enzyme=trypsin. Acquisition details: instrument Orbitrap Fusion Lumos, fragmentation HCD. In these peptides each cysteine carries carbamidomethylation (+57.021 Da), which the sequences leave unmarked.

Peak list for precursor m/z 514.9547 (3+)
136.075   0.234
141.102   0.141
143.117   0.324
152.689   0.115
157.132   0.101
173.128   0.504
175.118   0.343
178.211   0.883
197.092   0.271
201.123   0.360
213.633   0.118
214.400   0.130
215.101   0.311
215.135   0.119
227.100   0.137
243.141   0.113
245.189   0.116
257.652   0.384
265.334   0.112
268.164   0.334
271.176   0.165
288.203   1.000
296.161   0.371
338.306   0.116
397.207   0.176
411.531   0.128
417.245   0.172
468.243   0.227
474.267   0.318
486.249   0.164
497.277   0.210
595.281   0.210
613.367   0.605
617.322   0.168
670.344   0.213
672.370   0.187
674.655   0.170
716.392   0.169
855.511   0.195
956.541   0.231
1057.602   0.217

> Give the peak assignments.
{"y(1)": 175.12, "y(2)": 288.20, "y(3)": 417.25, "y(4)++": 257.65, "y(5)": 613.37, "y(6)": 855.51, "y(7)": 956.54, "y(8)": 1057.60, "b(2)": 215.10, "b(5)": 486.25, "y(2)-NH3": 271.18, "y(4)-NH3": 497.28, "b(2)-H2O": 197.09, "b(3)-H2O": 296.16, "b(4)-H2O": 397.21, "b(5)-H2O": 468.24, "b(7)-H2O": 670.34, "int TV-CO": 173.13, "int TV": 201.12, "int PE": 227.10}

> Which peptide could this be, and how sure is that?
(ac)-ATVTATTK(gg)VPEIR
Estimated confidence: confident, 99%

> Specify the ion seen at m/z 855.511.
m/z 855.511 is y(6): the last 6 residues (KVPEIR), charge 1+.